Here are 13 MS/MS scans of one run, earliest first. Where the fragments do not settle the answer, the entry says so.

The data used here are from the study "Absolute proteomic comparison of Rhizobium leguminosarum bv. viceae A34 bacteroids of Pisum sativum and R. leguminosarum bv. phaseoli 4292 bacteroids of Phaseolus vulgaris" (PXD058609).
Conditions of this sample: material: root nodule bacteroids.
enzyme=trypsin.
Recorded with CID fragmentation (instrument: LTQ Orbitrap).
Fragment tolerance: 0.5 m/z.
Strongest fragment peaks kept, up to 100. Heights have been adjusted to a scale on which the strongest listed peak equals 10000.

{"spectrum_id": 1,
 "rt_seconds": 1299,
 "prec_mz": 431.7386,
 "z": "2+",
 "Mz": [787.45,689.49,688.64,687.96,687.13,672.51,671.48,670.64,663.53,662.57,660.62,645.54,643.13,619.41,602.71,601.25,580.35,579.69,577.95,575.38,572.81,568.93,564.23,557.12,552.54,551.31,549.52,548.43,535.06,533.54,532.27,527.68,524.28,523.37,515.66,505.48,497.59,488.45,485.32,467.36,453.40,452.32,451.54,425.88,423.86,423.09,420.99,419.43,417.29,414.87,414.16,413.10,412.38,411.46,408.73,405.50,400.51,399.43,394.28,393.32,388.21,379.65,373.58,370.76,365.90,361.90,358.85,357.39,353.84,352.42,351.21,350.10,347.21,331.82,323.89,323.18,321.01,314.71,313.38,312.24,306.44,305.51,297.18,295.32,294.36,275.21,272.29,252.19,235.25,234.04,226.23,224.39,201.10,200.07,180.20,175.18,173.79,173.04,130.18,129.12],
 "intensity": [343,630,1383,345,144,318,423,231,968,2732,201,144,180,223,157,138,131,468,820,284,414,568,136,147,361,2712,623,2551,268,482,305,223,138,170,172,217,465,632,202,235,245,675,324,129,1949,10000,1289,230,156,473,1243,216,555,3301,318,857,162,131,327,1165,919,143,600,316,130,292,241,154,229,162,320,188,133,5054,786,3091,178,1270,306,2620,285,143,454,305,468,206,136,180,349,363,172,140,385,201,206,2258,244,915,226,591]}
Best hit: SLNHVHR
Chance of being right: 0.90
Marked peaks: 423.09 parent-H2O²⁺ | 331.82 y5²⁺ | 411.46 y3 | 662.57 y5 | 551.31 b5 | 312.24 y2 | 548.43 y4 | 175.18 y1 | 688.64 b6 | 393.32 y3-H2O | 663.53 y5 iso1 | 388.21 y6²⁺ | 173.04 a2 | 452.32 b4 | 689.49 b6 iso1 | 549.52 y4 iso1 | 412.38 y3 iso1 | 297.18 b3-H2O | 671.48 b6-NH3 | 201.10 b2 | 453.40 b4 iso1

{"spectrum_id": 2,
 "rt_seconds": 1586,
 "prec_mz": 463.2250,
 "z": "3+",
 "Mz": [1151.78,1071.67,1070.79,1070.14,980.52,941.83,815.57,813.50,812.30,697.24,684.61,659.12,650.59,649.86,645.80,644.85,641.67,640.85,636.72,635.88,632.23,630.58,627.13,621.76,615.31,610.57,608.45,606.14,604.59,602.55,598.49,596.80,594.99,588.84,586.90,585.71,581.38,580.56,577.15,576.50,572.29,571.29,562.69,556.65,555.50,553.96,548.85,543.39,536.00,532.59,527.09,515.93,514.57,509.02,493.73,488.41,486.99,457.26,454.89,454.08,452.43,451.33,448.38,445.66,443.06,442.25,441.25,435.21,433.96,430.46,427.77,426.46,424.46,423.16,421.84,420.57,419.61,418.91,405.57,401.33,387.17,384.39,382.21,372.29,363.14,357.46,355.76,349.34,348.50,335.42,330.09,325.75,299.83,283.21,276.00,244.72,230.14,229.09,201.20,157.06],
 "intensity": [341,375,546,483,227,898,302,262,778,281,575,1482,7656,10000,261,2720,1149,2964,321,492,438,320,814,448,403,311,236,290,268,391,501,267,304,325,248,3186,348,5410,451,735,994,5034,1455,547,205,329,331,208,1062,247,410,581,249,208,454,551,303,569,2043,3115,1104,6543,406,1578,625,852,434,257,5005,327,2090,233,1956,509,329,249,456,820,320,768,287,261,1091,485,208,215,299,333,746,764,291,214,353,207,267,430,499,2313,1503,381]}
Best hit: none found

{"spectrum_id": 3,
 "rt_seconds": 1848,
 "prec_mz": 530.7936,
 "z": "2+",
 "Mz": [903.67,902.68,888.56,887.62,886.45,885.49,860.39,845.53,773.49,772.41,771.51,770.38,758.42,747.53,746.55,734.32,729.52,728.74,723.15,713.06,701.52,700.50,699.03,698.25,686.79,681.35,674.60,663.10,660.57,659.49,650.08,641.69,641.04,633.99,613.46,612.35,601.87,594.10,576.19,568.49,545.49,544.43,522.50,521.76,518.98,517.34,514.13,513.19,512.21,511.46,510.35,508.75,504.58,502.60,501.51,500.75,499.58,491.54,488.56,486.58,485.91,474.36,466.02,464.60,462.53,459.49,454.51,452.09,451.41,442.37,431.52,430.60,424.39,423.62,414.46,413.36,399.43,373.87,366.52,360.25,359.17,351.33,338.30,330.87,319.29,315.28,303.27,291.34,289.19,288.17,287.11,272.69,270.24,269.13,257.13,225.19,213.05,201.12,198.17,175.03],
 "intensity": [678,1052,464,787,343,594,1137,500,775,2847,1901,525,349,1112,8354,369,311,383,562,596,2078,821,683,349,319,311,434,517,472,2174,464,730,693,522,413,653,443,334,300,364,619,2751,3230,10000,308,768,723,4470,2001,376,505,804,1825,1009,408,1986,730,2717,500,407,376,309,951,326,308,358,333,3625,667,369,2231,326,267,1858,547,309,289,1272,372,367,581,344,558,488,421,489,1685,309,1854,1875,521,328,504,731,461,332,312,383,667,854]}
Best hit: GTGVSDIKGAR
Chance of being right: 0.98
Marked peaks: 521.76 parent-H2O²⁺ | 746.55 y7 | 452.09 y9²⁺ | 544.43 y5 | 431.52 y4 | 659.49 y6 | 423.62 y8²⁺ | 303.27 y3 | 373.87 y7²⁺ | 747.53 y7 iso1 | 902.68 y9 | 502.60 y10²⁺ | 517.34 b6 | 903.67 y9 iso1 | 198.17 b3-H2O | 612.35 b7-H2O | 545.49 y5 iso1 | 845.53 y8 | 315.28 b4 | 660.57 y6 iso1 | 758.42 b8 | 413.36 y4-H2O

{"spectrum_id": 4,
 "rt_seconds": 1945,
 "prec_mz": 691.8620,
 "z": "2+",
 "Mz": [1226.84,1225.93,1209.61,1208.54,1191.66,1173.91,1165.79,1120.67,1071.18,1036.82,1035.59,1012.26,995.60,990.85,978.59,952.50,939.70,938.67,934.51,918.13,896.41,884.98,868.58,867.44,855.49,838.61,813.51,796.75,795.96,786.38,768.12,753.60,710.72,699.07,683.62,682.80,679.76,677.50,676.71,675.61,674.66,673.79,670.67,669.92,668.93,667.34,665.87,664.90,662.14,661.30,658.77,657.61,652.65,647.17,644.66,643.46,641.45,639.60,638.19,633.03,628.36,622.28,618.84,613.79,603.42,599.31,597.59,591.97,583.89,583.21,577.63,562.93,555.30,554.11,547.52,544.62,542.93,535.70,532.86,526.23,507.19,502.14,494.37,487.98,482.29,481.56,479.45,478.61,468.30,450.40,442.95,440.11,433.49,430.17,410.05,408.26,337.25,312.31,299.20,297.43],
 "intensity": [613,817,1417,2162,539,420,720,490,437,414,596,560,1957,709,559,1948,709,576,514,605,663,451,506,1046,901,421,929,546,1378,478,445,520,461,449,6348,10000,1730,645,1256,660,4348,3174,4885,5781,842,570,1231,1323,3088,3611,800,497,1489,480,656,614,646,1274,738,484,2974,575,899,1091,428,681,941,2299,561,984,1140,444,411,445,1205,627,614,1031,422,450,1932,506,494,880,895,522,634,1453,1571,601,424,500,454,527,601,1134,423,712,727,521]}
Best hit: TVGIGAASEEHRR
Chance of being right: 0.99
Marked peaks: 682.80 parent-H2O²⁺ | 591.97 y11²⁺ | 1208.54 b12 | 468.30 y3 | 1209.61 b12 iso1 | 867.44 y7-NH3 | 813.51 y6 | 1191.66 b12-NH3 | 868.58 y7-NH3 iso1 | 786.38 b9

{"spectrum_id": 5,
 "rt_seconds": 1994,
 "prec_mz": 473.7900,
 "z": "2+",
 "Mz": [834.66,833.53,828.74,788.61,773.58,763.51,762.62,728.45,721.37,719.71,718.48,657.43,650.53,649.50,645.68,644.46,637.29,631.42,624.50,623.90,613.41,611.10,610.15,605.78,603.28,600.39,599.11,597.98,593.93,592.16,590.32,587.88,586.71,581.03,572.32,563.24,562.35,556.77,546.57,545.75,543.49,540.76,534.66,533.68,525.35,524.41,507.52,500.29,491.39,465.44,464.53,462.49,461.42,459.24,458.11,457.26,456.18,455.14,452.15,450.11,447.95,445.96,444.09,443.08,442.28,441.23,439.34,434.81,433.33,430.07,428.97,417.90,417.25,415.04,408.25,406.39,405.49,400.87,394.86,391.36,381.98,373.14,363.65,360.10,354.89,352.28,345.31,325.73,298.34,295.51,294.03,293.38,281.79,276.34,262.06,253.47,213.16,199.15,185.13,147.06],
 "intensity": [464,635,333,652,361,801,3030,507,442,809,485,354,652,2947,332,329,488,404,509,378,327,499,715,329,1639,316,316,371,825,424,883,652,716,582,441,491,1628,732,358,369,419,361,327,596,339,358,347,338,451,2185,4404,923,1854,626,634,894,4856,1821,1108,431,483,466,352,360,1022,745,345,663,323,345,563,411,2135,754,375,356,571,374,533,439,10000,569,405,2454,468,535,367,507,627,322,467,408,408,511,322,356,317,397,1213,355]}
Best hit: IALSTTGKR
Chance of being right: 0.95
Marked peaks: 381.98 y7²⁺ | 464.53 parent-H2O²⁺ | 762.62 y7 | 649.50 y6 | 360.10 y3 | 417.25 y8²⁺ | 461.42 y4 | 562.35 y5 | 185.13 b2 | 763.51 y7 iso1 | 650.53 y6 iso1 | 833.53 y8 | 298.34 b3 | 563.24 y5 iso1 | 644.46 b7

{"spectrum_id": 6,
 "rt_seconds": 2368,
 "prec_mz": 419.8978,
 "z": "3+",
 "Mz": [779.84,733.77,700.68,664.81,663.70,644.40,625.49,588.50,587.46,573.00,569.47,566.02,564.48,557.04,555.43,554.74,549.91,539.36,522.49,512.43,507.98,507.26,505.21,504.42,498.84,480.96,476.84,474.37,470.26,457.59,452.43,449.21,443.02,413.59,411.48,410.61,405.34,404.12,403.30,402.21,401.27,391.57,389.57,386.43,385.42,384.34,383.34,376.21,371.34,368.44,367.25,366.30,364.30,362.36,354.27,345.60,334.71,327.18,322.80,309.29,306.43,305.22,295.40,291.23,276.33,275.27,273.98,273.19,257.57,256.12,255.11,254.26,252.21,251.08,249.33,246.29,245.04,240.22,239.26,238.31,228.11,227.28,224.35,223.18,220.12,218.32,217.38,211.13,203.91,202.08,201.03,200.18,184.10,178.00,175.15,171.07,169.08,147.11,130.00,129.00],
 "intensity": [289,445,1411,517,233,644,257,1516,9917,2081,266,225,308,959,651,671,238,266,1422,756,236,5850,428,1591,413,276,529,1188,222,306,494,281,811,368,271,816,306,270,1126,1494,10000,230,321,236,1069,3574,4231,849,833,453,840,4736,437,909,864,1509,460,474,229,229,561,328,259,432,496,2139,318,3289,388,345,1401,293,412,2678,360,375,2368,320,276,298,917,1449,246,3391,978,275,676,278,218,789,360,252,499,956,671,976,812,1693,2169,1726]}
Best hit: unassigned

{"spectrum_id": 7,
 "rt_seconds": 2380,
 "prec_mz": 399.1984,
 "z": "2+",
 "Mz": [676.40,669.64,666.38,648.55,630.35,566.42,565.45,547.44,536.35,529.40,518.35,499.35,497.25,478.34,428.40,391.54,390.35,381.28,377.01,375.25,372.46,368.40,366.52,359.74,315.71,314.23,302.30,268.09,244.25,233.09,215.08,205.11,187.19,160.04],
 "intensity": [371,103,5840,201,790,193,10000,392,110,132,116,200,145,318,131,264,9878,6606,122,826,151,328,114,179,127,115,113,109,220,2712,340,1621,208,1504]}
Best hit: MTSSFPK
Chance of being right: 0.95
Marked peaks: 565.45 y5 | 390.35 parent-H2O²⁺ | 666.38 y6 | 233.09 b2 | 205.11 a2 | 547.44 y5-H2O | 215.08 b2-H2O | 478.34 y4 | 244.25 y2 | 648.55 y6-H2O | 566.42 y5 iso1

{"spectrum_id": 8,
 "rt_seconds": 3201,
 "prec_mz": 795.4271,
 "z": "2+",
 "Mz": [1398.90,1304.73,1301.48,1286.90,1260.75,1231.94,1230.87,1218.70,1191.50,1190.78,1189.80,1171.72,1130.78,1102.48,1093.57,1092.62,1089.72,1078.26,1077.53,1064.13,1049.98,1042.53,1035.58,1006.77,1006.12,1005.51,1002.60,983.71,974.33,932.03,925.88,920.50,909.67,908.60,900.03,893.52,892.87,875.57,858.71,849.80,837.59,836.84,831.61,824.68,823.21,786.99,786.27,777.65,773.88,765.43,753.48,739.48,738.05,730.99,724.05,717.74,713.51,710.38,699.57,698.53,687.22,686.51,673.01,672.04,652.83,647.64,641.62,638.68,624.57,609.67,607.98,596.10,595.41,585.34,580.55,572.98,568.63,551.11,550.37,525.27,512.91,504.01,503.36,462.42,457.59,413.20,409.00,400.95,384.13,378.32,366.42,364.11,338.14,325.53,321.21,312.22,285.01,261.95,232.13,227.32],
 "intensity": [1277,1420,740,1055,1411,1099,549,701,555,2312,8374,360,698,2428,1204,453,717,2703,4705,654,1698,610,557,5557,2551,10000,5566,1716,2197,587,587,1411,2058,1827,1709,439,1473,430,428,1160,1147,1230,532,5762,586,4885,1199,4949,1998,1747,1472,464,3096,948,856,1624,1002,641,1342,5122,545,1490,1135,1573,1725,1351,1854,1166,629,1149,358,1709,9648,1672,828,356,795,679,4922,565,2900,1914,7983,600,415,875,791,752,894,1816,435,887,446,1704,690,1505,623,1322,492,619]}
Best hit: AGSANPSPPIGPALGQR
Chance of being right: 0.95
Marked peaks: 1005.51 y10 | 595.41 y12²⁺ | 1189.80 y12 | 503.36 y10²⁺ | 698.53 y7 | 1190.78 y12 iso1 | 641.62 y6 | 908.60 y9 | 585.34 b7 | 699.57 y7 iso1 | 1398.90 b16-NH3 | 1089.72 a13 | 1230.87 b14 | 1092.62 y11 | 875.57 b10-NH3 | 1171.72 y12-H2O

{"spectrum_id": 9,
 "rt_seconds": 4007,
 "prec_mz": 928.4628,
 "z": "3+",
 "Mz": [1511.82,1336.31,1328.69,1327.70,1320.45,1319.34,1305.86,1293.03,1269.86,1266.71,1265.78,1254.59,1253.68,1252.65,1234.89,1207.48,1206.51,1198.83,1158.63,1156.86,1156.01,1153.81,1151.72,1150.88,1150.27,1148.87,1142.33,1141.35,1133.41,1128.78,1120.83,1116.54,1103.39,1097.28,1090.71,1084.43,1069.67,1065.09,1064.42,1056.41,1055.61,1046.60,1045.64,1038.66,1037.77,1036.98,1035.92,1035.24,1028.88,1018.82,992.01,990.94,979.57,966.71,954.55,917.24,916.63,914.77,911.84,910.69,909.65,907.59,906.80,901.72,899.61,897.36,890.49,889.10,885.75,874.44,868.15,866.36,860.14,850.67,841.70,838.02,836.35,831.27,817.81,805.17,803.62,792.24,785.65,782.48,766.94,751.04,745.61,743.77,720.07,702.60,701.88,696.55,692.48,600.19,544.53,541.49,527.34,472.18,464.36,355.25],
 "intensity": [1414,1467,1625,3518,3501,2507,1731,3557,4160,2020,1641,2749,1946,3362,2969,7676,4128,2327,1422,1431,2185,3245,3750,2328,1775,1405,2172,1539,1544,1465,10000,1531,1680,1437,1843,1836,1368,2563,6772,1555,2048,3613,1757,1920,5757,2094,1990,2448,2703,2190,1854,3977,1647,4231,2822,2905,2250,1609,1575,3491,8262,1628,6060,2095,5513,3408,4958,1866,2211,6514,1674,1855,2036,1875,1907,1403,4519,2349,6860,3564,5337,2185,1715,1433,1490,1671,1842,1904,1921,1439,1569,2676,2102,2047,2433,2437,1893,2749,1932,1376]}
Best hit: SGVQGDIGPKLAEEHDLAYWNADAVK
Chance of being right: 0.99
Marked peaks: 1120.83 y20²⁺ | 909.65 b18²⁺ | 817.81 b16²⁺ | 1064.42 y19²⁺ | 1037.77 y9 | 803.62 y7 | 966.71 y8 | 1269.86 b24²⁺ | 990.94 b19²⁺ | 805.17 y22³⁺ | 1320.45 y24²⁺ | 1252.65 b13 | 696.55 b8-H2O | 1319.34 b25²⁺ | 544.53 b6 | 831.27 y14²⁺ | 1150.88 y10 | 1035.92 y18²⁺ | 1253.68 b13 iso1 | 1038.66 y9 iso1 | 1084.43 b20²⁺ | 1265.78 y11 | 1141.35 b21²⁺

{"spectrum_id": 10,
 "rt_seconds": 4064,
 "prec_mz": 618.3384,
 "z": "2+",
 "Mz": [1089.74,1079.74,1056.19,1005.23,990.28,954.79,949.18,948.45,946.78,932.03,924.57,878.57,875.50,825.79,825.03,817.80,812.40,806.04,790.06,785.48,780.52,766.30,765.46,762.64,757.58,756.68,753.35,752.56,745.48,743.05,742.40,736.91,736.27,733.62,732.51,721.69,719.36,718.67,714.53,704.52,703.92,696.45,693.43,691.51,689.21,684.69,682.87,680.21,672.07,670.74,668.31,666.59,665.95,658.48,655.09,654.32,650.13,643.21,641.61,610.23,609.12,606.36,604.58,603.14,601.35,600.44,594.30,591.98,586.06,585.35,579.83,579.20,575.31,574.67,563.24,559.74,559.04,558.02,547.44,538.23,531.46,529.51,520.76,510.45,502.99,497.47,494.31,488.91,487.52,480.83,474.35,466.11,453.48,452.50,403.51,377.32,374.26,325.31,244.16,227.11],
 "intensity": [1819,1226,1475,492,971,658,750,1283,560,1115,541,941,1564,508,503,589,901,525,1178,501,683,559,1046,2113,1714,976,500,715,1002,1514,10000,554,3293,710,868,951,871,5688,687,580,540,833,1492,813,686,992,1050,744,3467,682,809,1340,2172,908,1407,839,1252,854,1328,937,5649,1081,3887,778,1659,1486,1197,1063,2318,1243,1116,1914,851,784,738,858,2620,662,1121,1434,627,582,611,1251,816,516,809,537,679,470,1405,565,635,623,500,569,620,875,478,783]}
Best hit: SSLDAFQQIVK
Chance of being right: 0.80
Marked peaks: 609.12 parent-H2O²⁺ | 762.64 y6 | 1089.74 b10 | 474.35 b5 | 948.45 y8 | 732.51 b7-NH3 | 487.52 y4 | 531.46 y9²⁺ | 403.51 b4

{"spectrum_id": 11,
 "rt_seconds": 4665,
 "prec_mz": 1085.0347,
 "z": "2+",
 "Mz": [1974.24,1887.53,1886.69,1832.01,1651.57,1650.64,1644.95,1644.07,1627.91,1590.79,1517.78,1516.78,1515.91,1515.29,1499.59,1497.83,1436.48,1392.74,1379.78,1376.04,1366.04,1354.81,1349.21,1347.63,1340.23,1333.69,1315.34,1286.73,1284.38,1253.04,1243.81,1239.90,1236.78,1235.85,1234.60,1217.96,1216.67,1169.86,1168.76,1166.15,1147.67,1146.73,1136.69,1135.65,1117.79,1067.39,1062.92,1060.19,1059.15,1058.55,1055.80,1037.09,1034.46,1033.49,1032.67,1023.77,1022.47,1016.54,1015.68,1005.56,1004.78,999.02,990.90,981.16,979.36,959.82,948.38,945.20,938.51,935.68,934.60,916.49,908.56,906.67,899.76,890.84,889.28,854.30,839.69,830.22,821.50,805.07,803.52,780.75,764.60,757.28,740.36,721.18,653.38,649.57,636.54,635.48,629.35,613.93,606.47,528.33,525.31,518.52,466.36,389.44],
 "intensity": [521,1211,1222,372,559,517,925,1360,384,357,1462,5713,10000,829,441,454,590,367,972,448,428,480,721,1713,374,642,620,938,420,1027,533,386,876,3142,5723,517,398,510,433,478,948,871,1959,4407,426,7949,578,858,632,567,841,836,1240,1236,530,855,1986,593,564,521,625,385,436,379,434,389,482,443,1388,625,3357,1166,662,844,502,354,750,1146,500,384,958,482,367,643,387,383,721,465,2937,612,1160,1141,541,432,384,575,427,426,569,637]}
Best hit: GHSGGEQPAIVLNQMMEITR isolated at M+1
Chance of being right: 0.90
Marked peaks: 1515.91 y13 | 1234.60 y10 | 1516.78 y13 iso1 | 1135.65 y9 | 934.60 b10 | 653.38 b7 | 1022.47 y8 | 1136.69 y9 iso1 | 1347.63 y11 | 1644.07 y14 | 1033.49 b11 | 916.49 b10-H2O | 636.54 b7-NH3 | 635.48 b7-H2O | 821.50 b9 | 1644.95 y14 iso1 | 1146.73 b12 | 906.67 y16-H2O²⁺ or a10 | 908.56 y7 | 389.44 y3 | 935.68 b10 iso1 | 649.57 y5 | 1016.54 b11-NH3 | 1015.68 b11-H2O | 1243.81 b13-NH3 | 1974.24 y18 | 1497.83 y13-H2O | 525.31 b6 | 518.52 y4 | 1216.67 y10-H2O | 803.52 b9-H2O

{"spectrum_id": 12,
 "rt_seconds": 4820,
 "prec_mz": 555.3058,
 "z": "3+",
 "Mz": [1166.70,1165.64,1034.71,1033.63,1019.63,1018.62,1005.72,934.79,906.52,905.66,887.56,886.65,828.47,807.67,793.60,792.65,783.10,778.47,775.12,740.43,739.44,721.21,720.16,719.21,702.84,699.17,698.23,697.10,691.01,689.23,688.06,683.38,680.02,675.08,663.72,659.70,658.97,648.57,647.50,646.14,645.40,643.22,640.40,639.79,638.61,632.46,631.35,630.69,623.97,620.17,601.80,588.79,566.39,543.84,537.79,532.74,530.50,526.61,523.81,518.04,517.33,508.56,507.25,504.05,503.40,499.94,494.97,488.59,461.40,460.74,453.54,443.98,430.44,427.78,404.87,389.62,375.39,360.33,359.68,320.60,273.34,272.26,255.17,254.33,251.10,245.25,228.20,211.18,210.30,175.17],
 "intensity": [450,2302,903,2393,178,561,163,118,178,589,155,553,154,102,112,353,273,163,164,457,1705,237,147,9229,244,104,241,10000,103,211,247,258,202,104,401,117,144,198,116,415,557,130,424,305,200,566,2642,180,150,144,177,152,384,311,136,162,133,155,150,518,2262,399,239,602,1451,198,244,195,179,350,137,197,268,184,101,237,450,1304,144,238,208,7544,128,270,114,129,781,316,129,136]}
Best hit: VQFIIREFPFDPR
Chance of being right: 0.98
Marked peaks: 697.10 b11²⁺ | 719.21 y11²⁺ | 272.26 y2 | 631.35 y5 | 1033.63 b8 | 517.33 b8²⁺ or y4-NH3 | 739.44 b6-H2O | 1034.71 b8 iso1 | 228.20 b2 | 632.46 y5 iso1 | 645.40 y10²⁺ | 886.65 b7 | 740.43 b6-H2O iso1 | 375.39 b3 | 211.18 b2-NH3 | 783.10 y12²⁺ | 887.56 b7 iso1

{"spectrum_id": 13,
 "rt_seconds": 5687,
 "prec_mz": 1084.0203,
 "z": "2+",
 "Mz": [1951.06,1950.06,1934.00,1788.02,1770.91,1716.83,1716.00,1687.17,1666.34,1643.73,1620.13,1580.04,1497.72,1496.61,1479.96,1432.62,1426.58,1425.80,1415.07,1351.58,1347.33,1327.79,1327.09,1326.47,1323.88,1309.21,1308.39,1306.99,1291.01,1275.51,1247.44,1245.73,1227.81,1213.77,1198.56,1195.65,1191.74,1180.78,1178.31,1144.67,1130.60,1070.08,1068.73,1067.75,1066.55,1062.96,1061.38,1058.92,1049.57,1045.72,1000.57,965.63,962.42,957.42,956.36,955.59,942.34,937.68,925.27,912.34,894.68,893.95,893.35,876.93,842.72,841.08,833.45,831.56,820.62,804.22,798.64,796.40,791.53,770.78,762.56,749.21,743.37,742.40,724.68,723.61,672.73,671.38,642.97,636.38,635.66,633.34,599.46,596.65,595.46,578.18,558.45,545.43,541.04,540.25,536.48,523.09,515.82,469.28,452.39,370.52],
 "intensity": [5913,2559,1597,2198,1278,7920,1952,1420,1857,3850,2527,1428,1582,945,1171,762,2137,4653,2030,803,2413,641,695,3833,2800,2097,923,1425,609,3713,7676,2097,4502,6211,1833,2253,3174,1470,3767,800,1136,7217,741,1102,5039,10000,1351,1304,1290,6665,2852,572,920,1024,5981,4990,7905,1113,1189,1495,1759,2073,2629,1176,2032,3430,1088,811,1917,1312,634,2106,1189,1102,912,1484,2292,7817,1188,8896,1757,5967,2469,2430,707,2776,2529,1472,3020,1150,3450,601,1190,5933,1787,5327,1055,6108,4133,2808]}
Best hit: (-17.03)-QGDNAAMAVIEFVDRDAYAK
Chance of being right: 0.85
Marked peaks: 723.61 y6 | 742.40 b8 | 1213.77 y10 | 469.28 b5 | 671.38 b7 | 540.25 b6 | 1425.80 y12 | 452.39 y4 | 1326.47 y11 | 1950.06 b18 | 743.37 b8 iso1 | 1195.65 y10-H2O | 1716.00 b16 | 749.21 y13²⁺ | 724.68 y6 iso1 | 937.68 y8